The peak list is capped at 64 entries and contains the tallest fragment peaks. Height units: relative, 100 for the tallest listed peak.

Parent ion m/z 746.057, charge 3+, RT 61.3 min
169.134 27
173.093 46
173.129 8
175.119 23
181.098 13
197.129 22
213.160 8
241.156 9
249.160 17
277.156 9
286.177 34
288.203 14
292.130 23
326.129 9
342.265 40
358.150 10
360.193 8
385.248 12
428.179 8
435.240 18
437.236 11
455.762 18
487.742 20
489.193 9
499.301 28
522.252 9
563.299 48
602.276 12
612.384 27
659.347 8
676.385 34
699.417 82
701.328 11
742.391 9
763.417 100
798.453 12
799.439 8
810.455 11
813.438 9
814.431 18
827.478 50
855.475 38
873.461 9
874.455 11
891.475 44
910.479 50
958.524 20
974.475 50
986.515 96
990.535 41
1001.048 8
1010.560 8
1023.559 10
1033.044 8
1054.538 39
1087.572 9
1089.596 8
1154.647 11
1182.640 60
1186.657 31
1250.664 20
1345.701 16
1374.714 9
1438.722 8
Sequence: TALVLYHGMPVYQSLQM(+15.99)LR (very high)
Modified residues: oxidation on M17 | Calculated mass: 2235.1544 Da | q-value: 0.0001 | Observed mass: 2235.149 Da | Residues whose order the peaks leave open: T1-A2, L5-H7, P10-V11
What each peak is: 763.42: y6; 986.52: b9; 699.42: y6-CH4SO; 1182.64: b11; 827.48: a8; 563.30: y4; 173.09: b2; 891.48: y7; 990.54: y8-CH4SO; 1054.54: y8; 855.48: b8; 676.39: y5; 286.18: b3; 1186.66: y10-CH4SO; 499.30: y4-CH4SO; 169.13: PV-CO internal; 612.38: y5-CH4SO; 175.12: y1; 292.13: YQ internal; 197.13: PV internal; 958.52: a9; 1250.66: y10; 435.24: y3; 249.16: LY-CO internal; 1345.70: b12; 288.20: y2; 798.45: b7; 385.25: b4; 874.46: y7-NH3; 437.24: y7-H2O^2; 1154.65: a11; 358.15: YHG internal; 489.19: YHGM internal; 277.16: LY internal; 873.46: y7-H2O; 326.13: HGM internal; 213.16: LV internal; 360.19: PVY internal; 1438.72: y12

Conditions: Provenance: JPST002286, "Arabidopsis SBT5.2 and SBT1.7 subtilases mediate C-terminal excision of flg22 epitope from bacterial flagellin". Sample conditions: organism: Arabidopsis thaliana; strain: Columbia; material: submerged culture medium; genotype: wild type; medium: B5 liquid medium with 1% sucrose; extract: Lys-C/trypsin digest. For digestion, trypsin was used. Fragment spectra were generated by HCD and measured on Q Exactive.